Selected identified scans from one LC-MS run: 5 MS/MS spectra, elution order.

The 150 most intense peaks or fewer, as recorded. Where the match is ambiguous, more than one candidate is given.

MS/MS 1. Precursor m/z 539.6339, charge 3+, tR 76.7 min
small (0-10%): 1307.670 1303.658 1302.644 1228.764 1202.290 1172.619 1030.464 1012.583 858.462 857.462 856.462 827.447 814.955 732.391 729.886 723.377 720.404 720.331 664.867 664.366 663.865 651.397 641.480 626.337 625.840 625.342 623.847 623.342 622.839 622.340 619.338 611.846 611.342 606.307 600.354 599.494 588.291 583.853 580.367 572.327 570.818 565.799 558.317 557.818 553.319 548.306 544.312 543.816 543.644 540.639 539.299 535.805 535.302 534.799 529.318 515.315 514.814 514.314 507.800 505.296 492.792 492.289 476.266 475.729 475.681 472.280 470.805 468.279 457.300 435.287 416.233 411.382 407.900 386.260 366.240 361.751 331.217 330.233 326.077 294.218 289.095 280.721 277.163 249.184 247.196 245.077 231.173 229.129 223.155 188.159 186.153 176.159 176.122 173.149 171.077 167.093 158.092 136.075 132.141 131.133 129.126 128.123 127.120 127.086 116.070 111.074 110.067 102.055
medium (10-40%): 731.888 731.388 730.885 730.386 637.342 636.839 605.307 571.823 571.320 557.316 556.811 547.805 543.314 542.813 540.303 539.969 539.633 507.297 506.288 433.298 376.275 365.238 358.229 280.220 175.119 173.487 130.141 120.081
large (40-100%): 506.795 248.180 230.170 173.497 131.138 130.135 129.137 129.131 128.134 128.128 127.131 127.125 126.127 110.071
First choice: [TMT6plex]-K[TMT6plex]YFDEMVAR
Chance of being right: 99%
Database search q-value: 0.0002
Order not fixed by the main ion series: Y2-F3, V7-A8
Explained peaks:
- 102.055: imm E
- 120.081: imm F
- 126.127: reporter ion
- 127.120: reporter ion
- 127.125: reporter ion
- 127.131: reporter ion
- 128.123: reporter ion
- 128.128: reporter ion
- 128.134: reporter ion
- 129.126: reporter ion
- 129.131: reporter ion
- 129.137: reporter ion
- 130.135: reporter ion
- 130.141: reporter ion
- 131.133: reporter ion
- 131.138: reporter ion
- 132.141: reporter ion iso1
- 136.075: imm Y
- 158.092: y1-NH3
- 175.119: y1
- 176.122: y1 iso1
- 229.129: y2-NH3
- 230.170: cleaved tag
- 231.173: cleaved tag iso1
- 294.218: b1(2+)
- 476.266: y4
- 506.795: b4(2+)
- 507.297: b4(2+) iso1
- 507.800: b4(2+) iso2
- 539.633: precursor(3+)
- 539.969: precursor(3+) iso1
- 540.303: precursor(3+) iso2
- 540.639: precursor(3+) iso3
- 571.320: b5(2+)
- 571.823: b5(2+) iso1
- 572.327: b5(2+) iso2
- 605.307: y5
- 606.307: y5 iso1
- 636.839: b6(2+)
- 637.342: b6(2+) iso1
- 720.331: y6
- 1012.583: b4
- 1030.464: y8

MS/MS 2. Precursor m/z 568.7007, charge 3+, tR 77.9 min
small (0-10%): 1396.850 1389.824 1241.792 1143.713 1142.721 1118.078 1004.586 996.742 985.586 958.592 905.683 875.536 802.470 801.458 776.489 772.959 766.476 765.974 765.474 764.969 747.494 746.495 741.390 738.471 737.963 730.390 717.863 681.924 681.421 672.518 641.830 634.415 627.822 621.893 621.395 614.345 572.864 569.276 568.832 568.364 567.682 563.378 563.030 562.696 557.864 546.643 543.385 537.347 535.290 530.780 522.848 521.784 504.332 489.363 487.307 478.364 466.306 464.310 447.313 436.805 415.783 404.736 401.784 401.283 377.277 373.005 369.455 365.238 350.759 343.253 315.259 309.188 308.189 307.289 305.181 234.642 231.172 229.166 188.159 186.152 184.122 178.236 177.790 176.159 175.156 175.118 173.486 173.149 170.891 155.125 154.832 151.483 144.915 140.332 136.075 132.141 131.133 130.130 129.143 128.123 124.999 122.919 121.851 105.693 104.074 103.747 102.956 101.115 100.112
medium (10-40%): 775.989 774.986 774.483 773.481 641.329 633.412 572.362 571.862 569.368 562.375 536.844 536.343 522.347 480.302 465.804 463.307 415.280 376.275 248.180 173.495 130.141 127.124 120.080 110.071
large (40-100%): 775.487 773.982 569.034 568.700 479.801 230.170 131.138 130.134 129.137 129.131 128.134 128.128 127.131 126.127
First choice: [TMT6plex]-LK[TMT6plex]EELAVSK[TMT6plex]
Chance of being right: 99%
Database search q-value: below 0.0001
Order not fixed by the main ion series: none
Explained peaks:
- 126.127: reporter ion
- 127.124: reporter ion
- 127.131: reporter ion
- 128.123: reporter ion
- 128.128: reporter ion
- 128.134: reporter ion
- 129.131: reporter ion
- 129.137: reporter ion
- 129.143: reporter ion
- 130.130: reporter ion
- 130.134: reporter ion
- 130.141: reporter ion
- 131.133: reporter ion
- 131.138: reporter ion
- 132.141: reporter ion iso1
- 230.170: cleaved tag
- 231.172: cleaved tag iso1
- 315.259: a1
- 343.253: b1
- 350.759: b2(2+)
- 365.238: y5-NH3(2+)
- 376.275: y1
- 377.277: y1 iso1
- 415.280: b3(2+)
- 415.783: b3(2+) iso1
- 463.307: y2
- 464.310: y2 iso1
- 479.801: b4(2+)
- 480.302: b4(2+) iso1
- 536.343: b5(2+)
- 536.844: b5(2+) iso1
- 537.347: b5(2+) iso2
- 562.375: y3
- 562.696: precursor-H2O(3+)
- 563.030: precursor-H2O(3+) iso1
- 563.378: y3 iso1
- 568.700: precursor(3+)
- 569.034: precursor(3+) iso1
- 569.368: precursor(3+) iso2
- 571.862: b6(2+)
- 572.362: b6(2+) iso1
- 572.864: b6(2+) iso2
- 621.395: b7(2+)
- 621.893: b7(2+) iso1
- 633.412: y4
- 634.415: y4 iso1
- 672.518: a2
- 681.421: y8(2+)
- 681.924: y8(2+) iso1
- 746.495: y5
- 747.494: y5 iso1
- 875.536: y6
- 958.592: b4
- 1004.586: y7
- 1142.721: b6
- 1241.792: b7

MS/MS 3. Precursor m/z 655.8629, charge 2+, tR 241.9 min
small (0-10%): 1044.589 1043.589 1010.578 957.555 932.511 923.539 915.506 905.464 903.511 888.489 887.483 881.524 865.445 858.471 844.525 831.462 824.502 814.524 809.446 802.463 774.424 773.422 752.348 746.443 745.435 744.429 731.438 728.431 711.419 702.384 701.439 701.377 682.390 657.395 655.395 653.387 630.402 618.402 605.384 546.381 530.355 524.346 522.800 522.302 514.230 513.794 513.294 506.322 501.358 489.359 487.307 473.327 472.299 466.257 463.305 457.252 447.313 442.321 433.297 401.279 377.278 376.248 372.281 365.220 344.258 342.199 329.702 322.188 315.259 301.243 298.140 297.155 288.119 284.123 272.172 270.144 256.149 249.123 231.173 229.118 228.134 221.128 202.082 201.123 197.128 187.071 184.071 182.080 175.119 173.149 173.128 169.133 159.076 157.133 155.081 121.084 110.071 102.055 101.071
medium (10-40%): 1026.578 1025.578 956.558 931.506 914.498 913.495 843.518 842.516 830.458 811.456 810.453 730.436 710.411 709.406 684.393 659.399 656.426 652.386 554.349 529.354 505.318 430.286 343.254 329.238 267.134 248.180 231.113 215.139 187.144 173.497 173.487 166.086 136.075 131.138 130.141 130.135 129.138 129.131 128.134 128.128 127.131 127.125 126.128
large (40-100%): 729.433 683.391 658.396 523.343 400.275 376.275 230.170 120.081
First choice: [TMT6plex]-VAPGEFTITF
Chance of being right: 99%
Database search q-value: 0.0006
Order not fixed by the main ion series: P3-G4
Explained peaks:
- 102.055: imm E
- 120.081: imm F
- 121.084: imm F iso1
- 126.128: reporter ion
- 127.125: reporter ion
- 127.131: reporter ion
- 128.128: reporter ion
- 128.134: reporter ion
- 129.131: reporter ion
- 129.138: reporter ion
- 130.135: reporter ion
- 130.141: reporter ion
- 131.138: reporter ion
- 166.086: y1
- 230.170: cleaved tag
- 231.173: cleaved tag iso1
- 249.123: y2-H2O
- 267.134: y2
- 284.123: internal PGE
- 301.243: a1
- 329.238: b1
- 372.281: a2
- 400.275: b2
- 401.279: b2 iso1
- 554.349: b4
- 655.395: a5
- 683.391: b5
- 684.393: b5 iso1
- 802.463: a6
- 830.458: b6
- 831.462: b6 iso1
- 903.511: a7
- 913.495: b7-H2O
- 914.498: b7-H2O iso1
- 915.506: b7-H2O iso2
- 931.506: b7
- 932.511: b7 iso1
Further peaks fit a co-eluting peptide: [TMT6plex]-LSVEALNSLTGEFK[TMT6plex], 3+, precursor 656.05. Ions: y1 376.275, b2 430.286, y2 523.343, b3 529.354, y3 652.386, b4 658.396, y4 709.406, b5 729.433, y5 810.453, b6 842.516, y6 923.539, b7 956.558, b8 1043.589

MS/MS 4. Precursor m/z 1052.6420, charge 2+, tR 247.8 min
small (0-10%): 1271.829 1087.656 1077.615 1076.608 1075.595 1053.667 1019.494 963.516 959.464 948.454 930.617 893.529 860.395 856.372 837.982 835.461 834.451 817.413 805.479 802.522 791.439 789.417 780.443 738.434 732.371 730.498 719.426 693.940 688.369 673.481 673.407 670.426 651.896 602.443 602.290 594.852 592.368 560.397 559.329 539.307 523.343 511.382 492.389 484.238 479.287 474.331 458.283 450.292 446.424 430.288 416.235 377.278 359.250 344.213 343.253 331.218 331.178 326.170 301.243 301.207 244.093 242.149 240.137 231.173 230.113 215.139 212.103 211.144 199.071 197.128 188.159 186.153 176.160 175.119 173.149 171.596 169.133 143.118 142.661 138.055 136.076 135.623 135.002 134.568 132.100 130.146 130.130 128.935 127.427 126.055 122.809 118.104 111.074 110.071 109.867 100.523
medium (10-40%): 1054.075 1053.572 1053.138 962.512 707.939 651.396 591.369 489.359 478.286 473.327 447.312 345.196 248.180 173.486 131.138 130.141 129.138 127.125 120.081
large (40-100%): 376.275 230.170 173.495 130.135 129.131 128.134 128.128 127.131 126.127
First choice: [TMT6plex]-TFIQDQLVSLQILK[TMT6plex]
Chance of being right: 99%
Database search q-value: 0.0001
Order not fixed by the main ion series: S9-L10
Explained peaks:
- 120.081: imm F
- 126.127: reporter ion
- 127.125: reporter ion
- 127.131: reporter ion
- 128.128: reporter ion
- 128.134: reporter ion
- 129.131: reporter ion
- 129.138: reporter ion
- 130.130: reporter ion
- 130.135: reporter ion
- 130.141: reporter ion
- 130.146: reporter ion
- 131.138: reporter ion
- 230.170: cleaved tag
- 231.173: cleaved tag iso1
- 331.218: b1
- 359.250: y1-NH3
- 376.275: y1
- 377.278: y1 iso1
- 450.292: a2
- 478.286: b2
- 479.287: b2 iso1
- 489.359: y2
- 591.369: b3
- 592.368: b3 iso1
- 602.443: y3
- 719.426: b4
- 730.498: y4
- 834.451: b5
- 835.461: b5 iso1
- 930.617: y6
- 962.512: b6
- 963.516: b6 iso1
- 1075.595: b7
- 1076.608: b7 iso1
- 1077.615: b7 iso2

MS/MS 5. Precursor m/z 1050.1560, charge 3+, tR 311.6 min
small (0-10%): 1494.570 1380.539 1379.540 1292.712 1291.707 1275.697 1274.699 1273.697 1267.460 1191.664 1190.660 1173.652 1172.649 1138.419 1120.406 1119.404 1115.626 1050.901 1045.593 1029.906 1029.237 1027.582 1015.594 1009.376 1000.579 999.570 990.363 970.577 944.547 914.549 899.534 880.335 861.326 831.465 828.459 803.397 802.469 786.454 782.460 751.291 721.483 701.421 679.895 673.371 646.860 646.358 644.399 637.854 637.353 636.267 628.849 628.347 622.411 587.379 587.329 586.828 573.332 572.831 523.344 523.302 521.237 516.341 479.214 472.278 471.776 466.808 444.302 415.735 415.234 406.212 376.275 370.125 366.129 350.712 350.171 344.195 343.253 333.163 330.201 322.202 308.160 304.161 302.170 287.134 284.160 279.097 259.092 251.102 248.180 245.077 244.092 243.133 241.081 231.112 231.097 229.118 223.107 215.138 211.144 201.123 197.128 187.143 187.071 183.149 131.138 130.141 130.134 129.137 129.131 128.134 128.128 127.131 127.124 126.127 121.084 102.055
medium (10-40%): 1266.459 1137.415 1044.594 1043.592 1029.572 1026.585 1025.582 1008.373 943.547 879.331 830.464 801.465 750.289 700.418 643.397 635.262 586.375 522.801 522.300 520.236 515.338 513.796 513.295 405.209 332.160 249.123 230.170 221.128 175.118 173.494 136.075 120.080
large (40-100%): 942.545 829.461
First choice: [TMT6plex]-LTAAGGELTFTISYDLEEEEDDDTER
Chance of being right: 99%
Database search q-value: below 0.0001
Order not fixed by the main ion series: I12-Y14
Explained peaks:
- 102.055: imm E
- 120.080: imm F
- 121.084: imm F iso1
- 126.127: reporter ion
- 127.124: reporter ion
- 127.131: reporter ion
- 128.128: reporter ion
- 128.134: reporter ion
- 129.131: reporter ion
- 129.137: reporter ion
- 130.134: reporter ion
- 130.141: reporter ion
- 131.138: reporter ion
- 136.075: imm Y
- 175.118: y1
- 187.071: internal GE
- 187.143: internal LT-CO
- 197.128: internal LT-H2O
- 201.123: internal IS
- 215.138: internal LT
- 221.128: internal TF-CO
- 223.107: internal SY-CO
- 229.118: internal DL
- 230.170: cleaved tag
- 231.097: internal TE
- 231.112: internal TF-H2O
- 241.081: internal EE-H2O
- 243.133: internal EL
- 244.092: internal GGE
- 245.077: internal ED
- 249.123: internal TF
- 251.102: internal SY
- 259.092: internal EE
- 279.097: internal YD
- 284.160: internal TIS-H2O
- 287.134: y2-NH3
- 302.170: internal TIS
- 304.161: y2
- 332.160: internal TFT-H2O
- 333.163: internal TFT-H2O iso1
- 343.253: b1
- 350.171: internal TFT
- 366.129: internal SYD
- 405.209: y3
- 406.212: y3 iso1
- 444.302: b2
- 479.214: internal ISYD
- 515.338: b3
- 516.341: b3 iso1
- 520.236: y4
- 521.237: y4 iso1
- 586.375: b4
- 587.379: b4 iso1
- 635.262: y5
- 636.267: y5 iso1
- 643.397: b5
- 644.399: b5 iso1
- 700.418: b6
- 701.421: b6 iso1
- 750.289: y6
- 751.291: y6 iso1
- 801.465: a7
- 802.469: a7 iso1
- 829.461: b7
- 830.464: b7 iso1
- 831.465: b7 iso2
- 861.326: y7-H2O
- 879.331: y7
- 880.335: y7 iso1
- 914.549: a8
- 942.545: b8
- 943.547: b8 iso1
- 944.547: b8 iso2
- 990.363: y8-H2O
- 1008.373: y8
- 1009.376: y8 iso1
- 1015.594: a9
- 1025.582: b9-H2O
- 1026.585: b9-H2O iso1
- 1027.582: b9-H2O iso2
- 1043.592: b9
- 1044.594: b9 iso1
- 1045.593: b9 iso2
- 1119.404: y9-H2O
- 1120.406: y9-H2O iso1
- 1137.415: y9
- 1138.419: y9 iso1
- 1172.649: b10-H2O
- 1173.652: b10-H2O iso1
- 1190.660: b10
- 1191.664: b10 iso1
- 1266.459: y10
- 1267.460: y10 iso1
- 1273.697: b11-H2O
- 1274.699: b11-H2O iso1
- 1275.697: b11-H2O iso2
- 1291.707: b11
- 1292.712: b11 iso1
- 1379.540: y11
- 1380.539: y11 iso1
- 1494.570: y12
Further peaks fit a co-eluting peptide: [TMT6plex]-SLQDIIAILGM[Oxidation]DELSEEDK[TMT6plex]LTVSR, 3+, precursor 1050.57. Ions: b4 673.371, b5 786.454, b6 899.534, b7 970.577

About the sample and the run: Derived from Sus scrofa domesticus. The study asks how low cumulative doses of doxorubicin affect the myocardium of pigs with pre-existing left ventricular pressure overload from aortic banding. Sixteen pigs were split into control, doxorubicin, banding and banding plus doxorubicin groups, and the heart tissue was analysed by TMT10plex quantitative proteomics, with groups mixed within each multiplex run. Experimental condition: strain: Large White; material: myocardial tissue. Protease: trypsin. Precursors were fragmented using HCD; instrument: Orbitrap Fusion.